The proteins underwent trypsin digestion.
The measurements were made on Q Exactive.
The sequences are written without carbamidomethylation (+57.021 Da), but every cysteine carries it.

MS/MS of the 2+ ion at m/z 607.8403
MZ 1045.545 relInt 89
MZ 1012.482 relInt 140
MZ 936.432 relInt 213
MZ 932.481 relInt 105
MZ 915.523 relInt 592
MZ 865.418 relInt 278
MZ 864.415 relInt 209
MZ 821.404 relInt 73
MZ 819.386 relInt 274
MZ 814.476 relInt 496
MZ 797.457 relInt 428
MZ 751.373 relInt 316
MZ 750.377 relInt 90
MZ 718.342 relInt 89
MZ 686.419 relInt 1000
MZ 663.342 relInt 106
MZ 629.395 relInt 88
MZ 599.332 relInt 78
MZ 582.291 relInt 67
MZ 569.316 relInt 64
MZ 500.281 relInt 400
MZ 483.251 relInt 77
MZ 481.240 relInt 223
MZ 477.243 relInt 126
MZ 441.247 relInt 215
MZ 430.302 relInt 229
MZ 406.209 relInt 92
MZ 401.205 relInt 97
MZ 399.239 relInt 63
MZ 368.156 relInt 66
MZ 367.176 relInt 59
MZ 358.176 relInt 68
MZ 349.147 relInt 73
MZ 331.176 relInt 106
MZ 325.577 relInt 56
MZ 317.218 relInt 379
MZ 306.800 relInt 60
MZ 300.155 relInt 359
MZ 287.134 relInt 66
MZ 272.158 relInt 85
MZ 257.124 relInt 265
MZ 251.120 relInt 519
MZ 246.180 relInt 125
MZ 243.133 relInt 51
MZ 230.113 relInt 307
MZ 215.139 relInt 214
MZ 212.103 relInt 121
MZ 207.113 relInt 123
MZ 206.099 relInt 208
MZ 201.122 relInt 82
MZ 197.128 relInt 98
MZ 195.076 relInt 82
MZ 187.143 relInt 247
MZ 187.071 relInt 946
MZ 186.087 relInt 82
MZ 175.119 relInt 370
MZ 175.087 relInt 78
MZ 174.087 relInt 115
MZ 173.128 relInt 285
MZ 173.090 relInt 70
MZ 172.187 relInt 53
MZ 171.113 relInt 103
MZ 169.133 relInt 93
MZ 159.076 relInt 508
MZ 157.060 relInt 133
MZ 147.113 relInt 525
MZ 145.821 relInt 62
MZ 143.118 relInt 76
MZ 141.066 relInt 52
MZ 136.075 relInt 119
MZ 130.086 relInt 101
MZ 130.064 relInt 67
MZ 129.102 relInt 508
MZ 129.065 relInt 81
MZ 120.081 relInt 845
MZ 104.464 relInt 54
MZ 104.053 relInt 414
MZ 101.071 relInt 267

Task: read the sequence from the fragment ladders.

The uncharged mass of the precursor at m/z 607.8403 (2+) is 1213.666 Da.

y-ion series, C-terminus onward, starting at 19.018 (water plus a proton):
y1 147.113: +128.095 = K
y2 246.180: +99.067 = V
y3 317.218: +71.038 = A
y4 430.302: +113.084 = L/I
y6 629.395: +199.093 = possibly A + Q (order not shown)
y7 686.419: +57.024 = G
y8 814.476: +128.057 = Q
y9 915.523: +101.047 = T
Whole peptide (MH+) minus the last y ion: 299.15 = possibly L/I + W (order not shown)

With a proton (1.007) as the starting point, the b ladder from the N-terminus reads:
b 187.071: +186.064 = possibly W, or A + D, or E + G (order not shown)
b 300.155: +113.084 = L/I
b 401.205: +101.050 = T

Putting the steps together: [186.064 Da]LTQG[199.093 Da]LAVK. This is not a full sequence. Any L could be I.

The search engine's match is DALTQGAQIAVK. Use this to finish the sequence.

- DA: calculated 186.064, observed 186.064
- AQ: calculated 199.096, observed 199.093
Its calculated mass is 1213.667 Da, and the precursor gives 1213.666.

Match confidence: 0.99
Annotation:
101.07 → immonium Q
129.10 → y1-H2O
130.09 → y1-NH3
147.11 → y1
159.08 → a2
187.07 → b2
246.18 → y2
257.12 → internal-QGA
272.16 → a3
287.13 → internal-TQG
300.16 → b3
317.22 → y3
401.21 → b4
430.30 → y4
599.33 → precursor-NH3 2+
629.40 → y6
686.42 → y7
797.46 → y8-NH3
814.48 → y8
915.52 → y9